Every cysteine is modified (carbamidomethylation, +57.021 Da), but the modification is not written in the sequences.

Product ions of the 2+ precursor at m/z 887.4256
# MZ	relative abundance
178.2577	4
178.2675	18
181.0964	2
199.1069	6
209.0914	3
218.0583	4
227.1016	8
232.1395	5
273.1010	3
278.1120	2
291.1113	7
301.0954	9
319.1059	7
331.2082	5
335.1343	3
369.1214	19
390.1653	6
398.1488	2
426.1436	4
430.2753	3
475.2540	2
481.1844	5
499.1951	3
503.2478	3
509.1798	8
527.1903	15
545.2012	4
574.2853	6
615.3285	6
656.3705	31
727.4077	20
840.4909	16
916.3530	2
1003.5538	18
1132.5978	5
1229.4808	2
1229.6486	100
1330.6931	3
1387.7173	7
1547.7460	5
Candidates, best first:
* EPCGTPEYLAPEVVGR | 99%
Mods: only the fixed ones
Molecular formula: C77H120N20O26S
Monoisotopic mass: 1772.8403 Da
Mass error: -2.1 ppm
Backbone bonds with an ion: 12 of 15
Precursor neutral mass: 1772.837 Da
Order not shown by the fragments: E1-P2, P11-E12, G15-R16
Annotation:
1229.6486  y11
656.3705  y6
727.4077  y7
369.1214  b3-H2O
1003.5538  y9
840.4909  y8
527.1903  b5-H2O
301.0954  int(CGT-H2O)
227.1016  b2
319.1059  int(CGT)
1387.7173  y13
199.1069  a2
390.1653  int(PEY)
615.3285  y11++
574.2853  int(PEYLA)
1132.5978  y10
1547.7460  y14
232.1395  y2
331.2082  y3
426.1436  b4-H2O
545.2012  b5
218.0583  int(CG)
430.2753  y4
503.2478  int(PEYL)
209.0914  b2-H2O
1330.6931  y12
916.3530  b8-H2O

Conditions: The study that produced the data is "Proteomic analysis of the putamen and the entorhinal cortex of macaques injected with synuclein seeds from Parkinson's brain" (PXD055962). Experimental condition: organism: Papio (baboon). Protein digestion was performed with trypsin. Instrument: Orbitrap Fusion Lumos; fragmentation: HCD.